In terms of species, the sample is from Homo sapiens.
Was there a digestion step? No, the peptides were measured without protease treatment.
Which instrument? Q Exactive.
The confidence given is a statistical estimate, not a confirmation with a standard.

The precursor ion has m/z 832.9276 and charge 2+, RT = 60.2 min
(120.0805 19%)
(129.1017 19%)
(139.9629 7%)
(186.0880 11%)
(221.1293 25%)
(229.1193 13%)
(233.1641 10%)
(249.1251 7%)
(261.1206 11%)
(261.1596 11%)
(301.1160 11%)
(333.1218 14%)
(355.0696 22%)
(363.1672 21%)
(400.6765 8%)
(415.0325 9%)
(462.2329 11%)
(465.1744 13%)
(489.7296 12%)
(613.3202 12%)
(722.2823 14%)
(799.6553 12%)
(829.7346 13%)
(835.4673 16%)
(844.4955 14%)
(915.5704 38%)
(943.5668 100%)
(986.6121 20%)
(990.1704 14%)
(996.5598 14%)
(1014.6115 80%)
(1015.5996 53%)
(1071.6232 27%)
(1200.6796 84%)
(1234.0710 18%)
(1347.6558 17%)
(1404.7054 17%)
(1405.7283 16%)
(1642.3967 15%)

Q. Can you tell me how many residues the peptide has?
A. It has 15 residues.

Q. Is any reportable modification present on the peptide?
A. Yes. Modification entry: oxidation on M12.

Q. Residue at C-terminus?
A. Asparagine, N.

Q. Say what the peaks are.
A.
261.12  y_2
465.17  y_4
722.28  y_7
249.13  b_2
363.17  b_3
462.23  b_4
844.50  b_7
943.57  b_8
1014.61  b_9
1071.62  b_10
1200.68  b_11
1404.71  b_13
301.12  y_3-NH3
221.13  a_2
915.57  a_8
986.61  a_9
186.09  int(GQ)
333.12  int(M[+15.9949]GQ)
120.08  immonium F

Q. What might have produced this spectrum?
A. TFNVIRLVAGEM[+15.9949]GQN
Conf.: confident
Other contenders: none

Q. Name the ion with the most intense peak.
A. That peak, m/z 943.5668, is b_8: the first 8 residues (TFNVIRLV), charge 1+.

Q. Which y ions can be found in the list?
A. y2, y4 and y7.

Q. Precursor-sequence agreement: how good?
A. Theory gives m/z 832.9249; the error is then +3.3 ppm.